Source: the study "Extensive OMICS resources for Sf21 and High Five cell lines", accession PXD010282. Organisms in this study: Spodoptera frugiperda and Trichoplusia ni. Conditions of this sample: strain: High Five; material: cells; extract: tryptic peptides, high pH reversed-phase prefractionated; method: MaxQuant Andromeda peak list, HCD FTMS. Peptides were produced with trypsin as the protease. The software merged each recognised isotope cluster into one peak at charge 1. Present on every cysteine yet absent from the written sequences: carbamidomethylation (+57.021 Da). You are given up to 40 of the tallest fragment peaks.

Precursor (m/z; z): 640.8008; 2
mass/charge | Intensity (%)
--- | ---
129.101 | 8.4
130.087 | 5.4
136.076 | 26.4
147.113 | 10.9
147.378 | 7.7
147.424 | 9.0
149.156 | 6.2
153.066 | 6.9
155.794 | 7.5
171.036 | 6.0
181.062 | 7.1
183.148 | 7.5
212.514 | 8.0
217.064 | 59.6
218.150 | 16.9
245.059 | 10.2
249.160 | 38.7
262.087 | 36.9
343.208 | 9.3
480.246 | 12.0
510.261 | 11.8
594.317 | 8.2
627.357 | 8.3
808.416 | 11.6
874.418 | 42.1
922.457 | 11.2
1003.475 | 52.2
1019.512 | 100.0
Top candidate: M[Oxidation]NPNNTIFDAK 99%
PTMs: oxidation on M1 | Precursor mass error: +0.3 ppm | Share of listed intensity explained: 43% | Cleavages seen: 6 of 10
Peak labels: 147.113: y1+, 218.150: y2+, 480.246: y4+, 808.416: y7+, 922.457: y8+, 1019.512: y9+, 510.261: y9++, 262.087: b2+, 129.101: y1-H2O+, 130.087: y1-NH3+, 245.059: b2-NH3+